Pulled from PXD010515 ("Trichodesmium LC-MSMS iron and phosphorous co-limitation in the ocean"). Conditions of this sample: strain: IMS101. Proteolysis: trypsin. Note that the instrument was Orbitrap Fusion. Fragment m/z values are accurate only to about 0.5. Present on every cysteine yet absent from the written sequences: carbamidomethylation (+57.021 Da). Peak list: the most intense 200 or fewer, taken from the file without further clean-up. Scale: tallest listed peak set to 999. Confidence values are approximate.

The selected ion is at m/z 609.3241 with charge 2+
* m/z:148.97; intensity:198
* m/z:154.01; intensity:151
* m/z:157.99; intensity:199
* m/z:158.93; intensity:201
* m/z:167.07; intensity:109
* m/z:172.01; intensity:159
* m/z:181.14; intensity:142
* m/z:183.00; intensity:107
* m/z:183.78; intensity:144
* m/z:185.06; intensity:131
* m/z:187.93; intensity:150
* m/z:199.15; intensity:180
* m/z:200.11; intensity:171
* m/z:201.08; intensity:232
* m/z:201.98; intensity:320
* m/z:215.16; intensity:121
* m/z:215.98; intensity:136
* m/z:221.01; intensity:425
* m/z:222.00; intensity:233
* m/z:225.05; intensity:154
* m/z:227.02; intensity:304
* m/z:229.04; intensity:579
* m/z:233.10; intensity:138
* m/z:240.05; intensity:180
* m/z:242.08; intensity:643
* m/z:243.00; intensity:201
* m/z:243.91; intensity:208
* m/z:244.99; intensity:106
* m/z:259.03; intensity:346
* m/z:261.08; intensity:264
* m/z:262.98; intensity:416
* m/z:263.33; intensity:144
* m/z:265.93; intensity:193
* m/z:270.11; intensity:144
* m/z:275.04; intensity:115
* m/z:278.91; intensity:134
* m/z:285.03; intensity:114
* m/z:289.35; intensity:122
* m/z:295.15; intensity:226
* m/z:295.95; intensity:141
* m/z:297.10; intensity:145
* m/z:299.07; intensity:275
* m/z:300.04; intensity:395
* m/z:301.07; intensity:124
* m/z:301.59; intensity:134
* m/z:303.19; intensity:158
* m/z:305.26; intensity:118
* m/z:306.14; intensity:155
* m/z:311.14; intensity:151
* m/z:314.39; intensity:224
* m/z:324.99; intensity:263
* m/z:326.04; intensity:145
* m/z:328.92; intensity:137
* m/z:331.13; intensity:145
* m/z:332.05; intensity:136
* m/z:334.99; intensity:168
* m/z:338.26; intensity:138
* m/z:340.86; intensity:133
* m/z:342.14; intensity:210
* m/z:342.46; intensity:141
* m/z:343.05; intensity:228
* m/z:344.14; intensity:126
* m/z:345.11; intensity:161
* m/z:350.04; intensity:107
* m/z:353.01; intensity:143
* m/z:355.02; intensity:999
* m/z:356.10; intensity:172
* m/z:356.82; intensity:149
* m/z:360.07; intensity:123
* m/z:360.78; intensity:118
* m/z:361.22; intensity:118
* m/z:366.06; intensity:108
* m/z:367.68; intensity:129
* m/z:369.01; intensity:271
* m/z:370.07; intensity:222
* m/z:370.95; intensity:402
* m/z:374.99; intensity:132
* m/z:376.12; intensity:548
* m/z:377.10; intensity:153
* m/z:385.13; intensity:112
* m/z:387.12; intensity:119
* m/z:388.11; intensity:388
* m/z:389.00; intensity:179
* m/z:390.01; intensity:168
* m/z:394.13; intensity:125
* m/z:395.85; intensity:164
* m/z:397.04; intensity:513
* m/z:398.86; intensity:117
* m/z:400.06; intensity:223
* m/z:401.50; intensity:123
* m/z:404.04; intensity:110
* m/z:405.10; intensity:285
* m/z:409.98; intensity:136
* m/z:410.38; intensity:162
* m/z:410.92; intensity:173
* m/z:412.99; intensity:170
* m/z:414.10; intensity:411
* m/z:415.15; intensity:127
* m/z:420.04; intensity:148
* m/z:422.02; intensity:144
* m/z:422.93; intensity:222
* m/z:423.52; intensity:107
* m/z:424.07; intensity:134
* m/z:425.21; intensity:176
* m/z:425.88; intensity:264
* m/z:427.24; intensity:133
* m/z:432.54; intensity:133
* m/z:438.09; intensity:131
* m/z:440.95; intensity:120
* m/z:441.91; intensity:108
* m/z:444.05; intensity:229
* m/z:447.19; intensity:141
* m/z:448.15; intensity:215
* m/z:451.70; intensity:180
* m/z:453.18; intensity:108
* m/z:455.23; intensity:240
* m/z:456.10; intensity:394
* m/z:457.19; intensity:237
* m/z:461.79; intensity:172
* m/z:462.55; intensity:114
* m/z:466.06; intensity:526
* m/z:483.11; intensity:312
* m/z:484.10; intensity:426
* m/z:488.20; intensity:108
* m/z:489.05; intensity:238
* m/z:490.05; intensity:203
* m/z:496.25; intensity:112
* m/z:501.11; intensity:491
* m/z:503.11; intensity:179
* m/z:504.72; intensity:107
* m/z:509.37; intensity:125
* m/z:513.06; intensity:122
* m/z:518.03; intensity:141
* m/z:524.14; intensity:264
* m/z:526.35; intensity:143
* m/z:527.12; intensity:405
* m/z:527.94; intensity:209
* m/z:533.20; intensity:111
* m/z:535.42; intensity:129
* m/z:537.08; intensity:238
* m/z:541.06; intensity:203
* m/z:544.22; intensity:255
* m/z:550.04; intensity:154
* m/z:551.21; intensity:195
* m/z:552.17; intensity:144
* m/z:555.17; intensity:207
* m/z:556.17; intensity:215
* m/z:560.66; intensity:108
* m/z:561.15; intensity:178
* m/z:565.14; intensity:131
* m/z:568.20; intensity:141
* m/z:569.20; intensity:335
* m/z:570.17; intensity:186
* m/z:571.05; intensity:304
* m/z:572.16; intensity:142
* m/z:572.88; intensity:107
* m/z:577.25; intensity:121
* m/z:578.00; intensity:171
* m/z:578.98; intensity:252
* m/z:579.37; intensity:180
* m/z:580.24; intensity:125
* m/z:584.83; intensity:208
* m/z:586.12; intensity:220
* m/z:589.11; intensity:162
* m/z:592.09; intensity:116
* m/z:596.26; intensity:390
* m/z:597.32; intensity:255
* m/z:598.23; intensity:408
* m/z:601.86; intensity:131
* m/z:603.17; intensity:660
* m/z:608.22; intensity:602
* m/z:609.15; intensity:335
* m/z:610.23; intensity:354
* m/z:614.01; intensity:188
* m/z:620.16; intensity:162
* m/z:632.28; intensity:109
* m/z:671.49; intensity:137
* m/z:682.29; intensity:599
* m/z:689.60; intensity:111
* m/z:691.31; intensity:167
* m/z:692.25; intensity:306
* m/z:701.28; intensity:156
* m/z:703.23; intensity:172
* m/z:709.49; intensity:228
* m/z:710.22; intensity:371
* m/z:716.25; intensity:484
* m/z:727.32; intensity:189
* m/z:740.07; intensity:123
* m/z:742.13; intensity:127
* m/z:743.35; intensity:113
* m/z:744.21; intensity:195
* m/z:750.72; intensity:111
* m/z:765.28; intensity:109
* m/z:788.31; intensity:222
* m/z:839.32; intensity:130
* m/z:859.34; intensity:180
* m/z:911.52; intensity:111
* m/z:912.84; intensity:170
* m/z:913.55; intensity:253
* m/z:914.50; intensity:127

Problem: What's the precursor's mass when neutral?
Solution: In daltons, 1216.634, from (m/z − 1.00728) × 2.

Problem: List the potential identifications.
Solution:
1) SNGEILLFDLP, probability 0.99

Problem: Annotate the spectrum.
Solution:
201.98 b2
229.04 y2
242.08 b3-NH3
259.03 b3
388.11 b4
501.11 b5
727.32 b7

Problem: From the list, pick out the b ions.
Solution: b2, b3, b4, b5 and b7.

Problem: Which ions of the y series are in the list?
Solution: y2.

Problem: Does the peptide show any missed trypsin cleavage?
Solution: No missed sites.